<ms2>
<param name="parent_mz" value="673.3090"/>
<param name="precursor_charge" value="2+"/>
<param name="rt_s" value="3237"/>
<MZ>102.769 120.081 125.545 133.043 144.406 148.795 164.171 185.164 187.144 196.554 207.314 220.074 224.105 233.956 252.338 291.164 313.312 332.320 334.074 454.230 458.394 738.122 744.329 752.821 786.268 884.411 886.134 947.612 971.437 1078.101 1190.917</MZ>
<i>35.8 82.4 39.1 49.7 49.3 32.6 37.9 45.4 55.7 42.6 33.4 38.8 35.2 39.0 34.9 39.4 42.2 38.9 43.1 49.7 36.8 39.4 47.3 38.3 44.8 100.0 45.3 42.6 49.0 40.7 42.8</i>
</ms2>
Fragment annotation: 291.16 y3 | 454.23 y4 | 884.41 y8 | 971.44 y9 | 187.14 a2 | 120.08 immonium F | 133.04 immonium C(cam)
Shortlist:
* LTC(cam)SPDFAYGSK | probable, 90%
Elemental formula: C59H88N14O20S
Calculated mass: 1344.6020 Da
Precursor mass error: +1.1 ppm
Matched intensity: 31%
Bonds covered: 4 of 11
Source protein: peptidylprolyl isomerase (fkbp1aa, A0A671VVH3)
Taxon: Sparus aurata
Neutral mass: 1344.603 Da
Order not fixed by the main ion series: L1-C3, P5-A8, G10-K12

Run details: Material from Sparus aurata was analysed. Label-free shotgun proteomics of gilthead seabream liver to characterise the hepatic stress response. Three separate trials (overcrowding, repeated net handling with air exposure, and hypoxia) each compared a control group with a challenged group in triplicate tanks, with two fish sampled per tank. Experimental condition: material: liver; trial: net handling; time: 45 days. Digestion was done with trypsin. Instrument | Q Exactive.